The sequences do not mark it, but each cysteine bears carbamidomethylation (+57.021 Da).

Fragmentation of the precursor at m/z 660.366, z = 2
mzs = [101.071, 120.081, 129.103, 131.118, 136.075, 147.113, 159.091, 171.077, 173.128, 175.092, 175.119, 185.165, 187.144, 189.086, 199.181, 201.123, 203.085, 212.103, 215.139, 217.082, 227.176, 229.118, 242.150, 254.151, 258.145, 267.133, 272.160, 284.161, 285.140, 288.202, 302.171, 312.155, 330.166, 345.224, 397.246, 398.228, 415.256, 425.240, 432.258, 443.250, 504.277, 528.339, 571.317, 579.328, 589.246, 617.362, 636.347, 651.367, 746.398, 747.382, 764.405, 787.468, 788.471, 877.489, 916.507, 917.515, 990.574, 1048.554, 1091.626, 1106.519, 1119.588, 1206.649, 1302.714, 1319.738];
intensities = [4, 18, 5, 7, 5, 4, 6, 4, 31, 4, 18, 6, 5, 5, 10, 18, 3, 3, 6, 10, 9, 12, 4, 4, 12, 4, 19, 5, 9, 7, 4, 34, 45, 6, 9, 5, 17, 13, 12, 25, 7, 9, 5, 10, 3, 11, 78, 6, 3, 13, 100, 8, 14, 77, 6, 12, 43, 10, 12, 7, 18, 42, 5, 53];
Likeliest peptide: IN(deam)TLLQGFSGIR
How sure: high
Next best: -
Monoisotopic mass: 1318.7245 Da; From protein: Phenylalanine ammonia-lyase 1 (PAL1, P35510); Location: 173-184; Measured neutral mass: 1318.717 Da; Residues the ladder does not order: none
Identified fragments: 175.119 y1 | 288.202 y2 | 345.224 y3 | 432.258 y4 | 579.328 y5 | 636.347 y6 | 764.405 y7 | 877.489 y8 | 990.574 y9 | 1091.626 y10 | 1206.649 y11 | 229.118 b2 | 330.166 b3 | 443.250 b4 | 746.398 y7-H2O | 747.382 y7-NH3 | 312.155 b3-H2O | 425.240 b4-H2O | 201.123 a2 | 302.171 a3 | 415.256 a4 | 651.367 precursor-H2O 2+ | 1319.738 precursor | 187.144 int. TL-CO | 189.086 int. N(deam)T-CO | 199.181 int. LL-CO | 215.139 int. TL | 217.082 int. N(deam)T | 227.176 int. LL | 242.150 int. LQ | 258.145 int. SGI | 101.071 immonium Q | 120.081 immonium F

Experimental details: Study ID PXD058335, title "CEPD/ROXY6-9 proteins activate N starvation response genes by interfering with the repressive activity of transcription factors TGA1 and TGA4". This sample is of Arabidopsis thaliana origin. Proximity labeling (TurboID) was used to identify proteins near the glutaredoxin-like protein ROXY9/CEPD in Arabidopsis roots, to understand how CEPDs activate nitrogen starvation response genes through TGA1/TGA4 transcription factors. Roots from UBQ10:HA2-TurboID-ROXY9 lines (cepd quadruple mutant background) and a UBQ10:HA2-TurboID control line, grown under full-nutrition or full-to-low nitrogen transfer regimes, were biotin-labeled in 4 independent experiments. Roots labeled with 150 µM biotin for 1 h; streptavidin bead enrichment of biotinylated proteins, SDS-PAGE in-gel trypsin digest, C18 StageTip cleanup; nanoLC-MS/MS on Q Exactive HF, DDA top10 HCD. Sample details: strain: Col-0; material: root; treatment: biotin 150 µM, 1 h; extract: streptavidin pull-down of biotinylated proteins. Enzyme used for proteolysis: trypsin. The mass spectrometer was Q Exactive HF. Charge deconvolution was applied to those fragments whose charge was readable.